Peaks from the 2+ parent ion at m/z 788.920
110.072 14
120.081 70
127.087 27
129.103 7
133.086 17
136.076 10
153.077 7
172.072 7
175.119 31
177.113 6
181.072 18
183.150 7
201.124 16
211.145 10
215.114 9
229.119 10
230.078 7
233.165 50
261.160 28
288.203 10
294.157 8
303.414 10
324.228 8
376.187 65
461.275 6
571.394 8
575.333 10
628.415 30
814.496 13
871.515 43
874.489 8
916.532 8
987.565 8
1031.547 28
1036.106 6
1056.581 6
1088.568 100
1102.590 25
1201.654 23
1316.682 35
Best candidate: FLDIGC[Carbamidomethyl]GWGGLIIR
Match confidence: 0.99
Mods: carbamidomethylation on C6 | Molecular formula: C73H113N19O18S | Calculated mass: 1575.8232 Da | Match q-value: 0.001 | From protein: Putative fatty acid methyltransferase (NITINOP_2220, A0A0S4KVF1) | Protein positions: 186-199 | Organism: Candidatus Nitrospira
Peak annotations: y1 +R at 175.119, y2 +I at 288.203, y5 +GLI at 571.394, y6 +G at 628.415, y7 +W at 814.496, y8 +G at 871.515, y9 +C[Carbamidomethyl] at 1031.547, y10 +G at 1088.568, y11 +I at 1201.654, y12 +D at 1316.682, b2 +FL at 261.160, b3 +D at 376.187, a2 at 233.165, int. LD-CO at 201.124, int. LD at 229.119, F immonium at 120.081

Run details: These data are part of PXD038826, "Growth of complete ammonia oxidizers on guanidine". Species: Candidatus Nitrospira inopinata. Protein cleavage by trypsin. Acquired on Q Exactive HF with HCD.